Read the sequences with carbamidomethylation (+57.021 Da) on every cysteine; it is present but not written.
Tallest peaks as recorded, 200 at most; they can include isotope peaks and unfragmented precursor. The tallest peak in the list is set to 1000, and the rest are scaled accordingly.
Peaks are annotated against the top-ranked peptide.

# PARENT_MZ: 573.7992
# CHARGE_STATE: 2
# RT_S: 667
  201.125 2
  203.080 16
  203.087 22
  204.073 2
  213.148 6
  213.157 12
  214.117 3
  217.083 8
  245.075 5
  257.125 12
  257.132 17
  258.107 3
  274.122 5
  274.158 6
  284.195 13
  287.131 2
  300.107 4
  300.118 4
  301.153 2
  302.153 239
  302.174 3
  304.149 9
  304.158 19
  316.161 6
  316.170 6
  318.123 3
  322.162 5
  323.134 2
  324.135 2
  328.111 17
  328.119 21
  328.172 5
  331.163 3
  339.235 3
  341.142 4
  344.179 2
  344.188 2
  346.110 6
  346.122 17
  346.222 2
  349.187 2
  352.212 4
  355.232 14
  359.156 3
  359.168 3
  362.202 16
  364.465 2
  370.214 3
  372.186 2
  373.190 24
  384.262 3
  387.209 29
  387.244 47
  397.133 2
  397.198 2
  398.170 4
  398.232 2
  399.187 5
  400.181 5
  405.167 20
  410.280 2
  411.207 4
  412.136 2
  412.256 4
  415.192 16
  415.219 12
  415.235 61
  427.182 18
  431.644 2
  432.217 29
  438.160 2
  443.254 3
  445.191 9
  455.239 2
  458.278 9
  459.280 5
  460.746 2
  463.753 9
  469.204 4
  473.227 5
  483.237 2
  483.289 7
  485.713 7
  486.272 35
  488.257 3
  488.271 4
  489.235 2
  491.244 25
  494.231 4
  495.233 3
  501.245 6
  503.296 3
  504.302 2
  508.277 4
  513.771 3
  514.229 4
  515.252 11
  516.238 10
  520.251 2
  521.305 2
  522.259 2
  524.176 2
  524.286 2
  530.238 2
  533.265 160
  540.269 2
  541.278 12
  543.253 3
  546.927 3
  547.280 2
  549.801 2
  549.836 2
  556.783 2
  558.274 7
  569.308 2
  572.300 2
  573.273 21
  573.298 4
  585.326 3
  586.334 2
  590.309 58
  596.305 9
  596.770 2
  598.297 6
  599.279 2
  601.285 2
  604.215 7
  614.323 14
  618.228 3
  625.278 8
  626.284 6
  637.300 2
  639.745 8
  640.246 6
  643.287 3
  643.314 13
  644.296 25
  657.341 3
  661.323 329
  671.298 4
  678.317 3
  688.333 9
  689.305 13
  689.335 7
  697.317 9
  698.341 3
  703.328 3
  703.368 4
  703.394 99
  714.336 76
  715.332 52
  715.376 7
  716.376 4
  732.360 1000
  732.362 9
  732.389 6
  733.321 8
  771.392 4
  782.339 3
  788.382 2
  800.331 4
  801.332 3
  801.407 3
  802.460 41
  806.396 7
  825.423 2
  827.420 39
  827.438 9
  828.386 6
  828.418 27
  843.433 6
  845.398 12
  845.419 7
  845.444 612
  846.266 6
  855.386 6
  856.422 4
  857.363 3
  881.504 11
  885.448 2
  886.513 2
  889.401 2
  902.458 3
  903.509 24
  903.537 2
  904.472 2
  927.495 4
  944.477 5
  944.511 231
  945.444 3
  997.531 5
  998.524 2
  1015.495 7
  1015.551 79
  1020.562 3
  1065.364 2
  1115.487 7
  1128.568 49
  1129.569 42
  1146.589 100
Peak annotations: 732.360 = y6 | 845.444 = y7 | 661.323 = y5 | 302.153 = b3 | 944.511 = y8 | 533.265 = y4 | 1146.589 = prec | 1015.551 = y9 | 415.235 = b4 | 387.244 = a4 | 486.272 = b5 | 432.217 = y3 | 644.296 = y5-NH3 | 203.087 = b2 | 304.158 = y2 | 415.192 = y3-NH3 | 355.232 = internal AVIA | 284.195 = internal AVI | 643.314 = y5-H2O | 213.157 = internal VI | 515.252 = y4-H2O | 516.238 = y4-NH3 | 458.278 = a5 | 463.753 = y8-H2O^2 | 827.438 = y7-H2O | 715.376 = b7 | 843.433 = b8 | 274.158 = a3 | 322.162 = y5-H2O^2 | 459.280 = a5 isotope | 997.531 = y9-H2O | 508.277 = y9^2 | 716.376 = b7 isotope | 412.256 = internal VIAQ | 341.142 = internal TQE-H2O | 258.107 = internal QE | 331.163 = y5^2 | 359.156 = internal TQE | 287.131 = y2-NH3 | 825.423 = b8-H2O
Putative IDs:
1) MAVIAQTQER | 0.99
Modified residues: none
Formula: C47H83N15O16S
Mass error: -2.1 ppm
Cleavages seen: 8 of 9
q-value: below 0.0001
Organism: Akkermansia muciniphila
Measured neutral mass: 1145.584 Da
Stretches of unproven order: E9-R10

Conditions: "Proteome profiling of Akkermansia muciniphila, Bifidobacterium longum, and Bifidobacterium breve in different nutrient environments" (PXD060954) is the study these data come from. This one is from Akkermansia muciniphila ATCC BAA-835. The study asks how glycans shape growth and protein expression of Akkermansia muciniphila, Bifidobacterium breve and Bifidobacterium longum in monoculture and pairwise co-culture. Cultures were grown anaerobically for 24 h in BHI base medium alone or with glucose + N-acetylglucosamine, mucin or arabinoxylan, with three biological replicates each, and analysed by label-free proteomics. Recorded for this sample: strain: ATCC BAA-835; treatment: monoculture; medium: BHI base medium; material: cell pellet; time: 24 h. The peptides come from proteins digested with trypsin. Acquired on timsTOF Pro.